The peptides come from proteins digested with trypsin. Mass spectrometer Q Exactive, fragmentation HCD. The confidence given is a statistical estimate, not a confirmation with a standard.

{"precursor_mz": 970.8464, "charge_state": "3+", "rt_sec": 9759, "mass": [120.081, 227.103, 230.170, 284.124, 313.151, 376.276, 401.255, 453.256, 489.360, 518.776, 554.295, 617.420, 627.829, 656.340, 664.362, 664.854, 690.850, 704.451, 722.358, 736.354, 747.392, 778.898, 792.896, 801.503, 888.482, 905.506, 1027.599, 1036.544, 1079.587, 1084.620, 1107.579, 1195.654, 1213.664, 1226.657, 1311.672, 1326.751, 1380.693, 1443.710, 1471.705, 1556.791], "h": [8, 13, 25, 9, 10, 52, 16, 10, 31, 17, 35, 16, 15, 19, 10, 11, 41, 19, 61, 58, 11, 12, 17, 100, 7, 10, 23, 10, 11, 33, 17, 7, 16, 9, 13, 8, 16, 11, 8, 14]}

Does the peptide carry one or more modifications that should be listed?
Yes, it is modified: a TMT 6/10/11-plex tag on the N-terminus, carbamidomethylation on C11 and a TMT 6/10/11-plex tag on K22.

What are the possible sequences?
- [TMT6plex]-YRDAAVMAFGC[Carbamidomethyl]ILEGPEPSQLK[TMT6plex]	99%

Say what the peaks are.
801.50 -> y5 | 736.35 -> b11++ | 376.28 -> y1 | 554.30 -> b8++ | 1084.62 -> y8 | 489.36 -> y2 | 230.17 -> cleaved tag | 1027.60 -> y7 | 704.45 -> y4 | 656.34 -> b10++ | 1107.58 -> b8 | 518.78 -> b7++ | 792.90 -> b12++ | 401.26 -> y5++ | 617.42 -> y3 | 1213.66 -> y9 | 627.83 -> b9++ | 1311.67 -> b10 | 227.10 -> internal-PE | 1079.59 -> a8 | 1443.71 -> a11 | 905.51 -> b6 | 453.26 -> b6++ | 313.15 -> internal-PSQ | 664.36 -> b3 | 1036.54 -> b7 | 284.12 -> internal-EGP | 1326.75 -> y10 | 120.08 -> imm F | 1471.71 -> b11 | 888.48 -> b6-NH3 | 1195.65 -> y9-H2O

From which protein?
Importin subunit beta-1 (KPNB1, Q14974), residues 382 to 403.